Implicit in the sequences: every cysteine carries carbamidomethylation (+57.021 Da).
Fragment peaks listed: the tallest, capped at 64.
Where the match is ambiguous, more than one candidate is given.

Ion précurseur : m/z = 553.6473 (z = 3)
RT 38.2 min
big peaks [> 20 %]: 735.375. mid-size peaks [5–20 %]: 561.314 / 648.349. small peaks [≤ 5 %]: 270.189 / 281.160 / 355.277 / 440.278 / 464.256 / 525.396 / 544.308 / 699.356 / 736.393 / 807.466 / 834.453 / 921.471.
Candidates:
1. VGLIGLGQSVSSPAAFR	very strong
PTMs: none
Calculated monoisotopic mass: 1657.9152 Da
Precursor error: +3.0 ppm
From protein: Cytosol aminopeptidase domain-containing protein (COLO4_18809, A0A1R3J7R5)
Species: Corchorus olitorius
Neutral mass: 1657.920 Da
Peak identities: 735.375 = y7 | 561.314 = y5 | 648.349 = y6 | 270.189 = b3 | 921.471 = y9 | 807.466 = b9-H2O | 834.453 = y8 | 281.160 = y5^2+ | 464.256 = y4 | 440.278 = b5 | 544.308 = y5-NH3

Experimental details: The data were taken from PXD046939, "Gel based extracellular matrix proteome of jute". The sample comes from Corchorus olitorius. The sample: strain: O-4; material: seedling. The enzyme used for digestion was trypsin. Note that the instrument was TripleTOF 6600.